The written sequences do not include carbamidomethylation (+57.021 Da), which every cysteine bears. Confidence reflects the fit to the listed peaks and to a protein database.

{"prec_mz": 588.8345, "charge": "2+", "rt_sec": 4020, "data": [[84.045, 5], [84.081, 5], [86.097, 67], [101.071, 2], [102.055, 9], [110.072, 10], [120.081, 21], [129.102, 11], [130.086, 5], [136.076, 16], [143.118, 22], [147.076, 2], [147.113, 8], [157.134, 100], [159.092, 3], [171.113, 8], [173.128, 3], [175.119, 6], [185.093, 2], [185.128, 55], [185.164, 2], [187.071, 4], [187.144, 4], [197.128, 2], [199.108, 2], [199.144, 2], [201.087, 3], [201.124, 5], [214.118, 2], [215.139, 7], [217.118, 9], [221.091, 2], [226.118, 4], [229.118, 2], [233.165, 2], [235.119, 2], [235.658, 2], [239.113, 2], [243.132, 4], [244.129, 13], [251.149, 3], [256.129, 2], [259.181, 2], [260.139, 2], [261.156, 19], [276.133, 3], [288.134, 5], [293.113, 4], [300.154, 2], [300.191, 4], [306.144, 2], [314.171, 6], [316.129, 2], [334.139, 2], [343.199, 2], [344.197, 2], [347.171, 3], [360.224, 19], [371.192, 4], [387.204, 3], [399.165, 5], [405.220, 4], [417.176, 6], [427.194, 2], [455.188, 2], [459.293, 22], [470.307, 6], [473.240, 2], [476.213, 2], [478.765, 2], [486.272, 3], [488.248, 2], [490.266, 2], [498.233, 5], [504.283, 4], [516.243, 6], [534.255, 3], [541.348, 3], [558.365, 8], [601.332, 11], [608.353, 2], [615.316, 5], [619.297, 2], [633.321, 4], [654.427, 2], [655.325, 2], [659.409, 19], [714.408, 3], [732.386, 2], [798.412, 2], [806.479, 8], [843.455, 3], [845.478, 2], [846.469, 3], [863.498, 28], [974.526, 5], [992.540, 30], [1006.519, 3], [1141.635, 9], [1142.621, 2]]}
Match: ALEGFTVVVNK [99%]
Modifications: none
Formula: C54H89N13O16
Matched intensity: 68%
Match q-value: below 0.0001
Neutral mass: 1175.654 Da
Assignments: 84.045 [imm. E-H2O], 84.081 [imm. K-NH3], 86.097 [imm. L/I], 102.055 [imm. E], 120.081 [imm. F], 129.102 [y1-H2O], 130.086 [y1-NH3], 147.113 [y1], 157.134 [a2], 173.128 [internal TV-CO], 185.128 [b2], 187.071 [internal EG], 199.144 [internal VV], 201.124 [internal TV], 214.118 [internal VN], 215.139 [internal LE-CO], 243.132 [internal LE], 244.129 [y2-NH3], 261.156 [y2], 288.134 [internal GFT-H2O], 300.154 [internal LEG], 300.191 [internal TVV], 306.144 [internal GFT], 314.171 [b3], 316.129 [internal EGF-H2O], 334.139 [internal EGF], 343.199 [y3-NH3], 360.224 [y3], 371.192 [b4], 459.293 [y4], 558.365 [y5], 659.409 [y6], 806.479 [y7], 846.469 [y8-NH3], 863.498 [y8], 974.526 [y9-H2O], 992.540 [y9]

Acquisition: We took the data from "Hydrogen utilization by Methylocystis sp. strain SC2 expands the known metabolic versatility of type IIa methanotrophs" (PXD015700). Sampled organism(s): Methylocystis hydrogenophila. Experimental condition: strain: SC2; material: cells. Digestion of the proteins employed trypsin. The instrument was Q Exactive.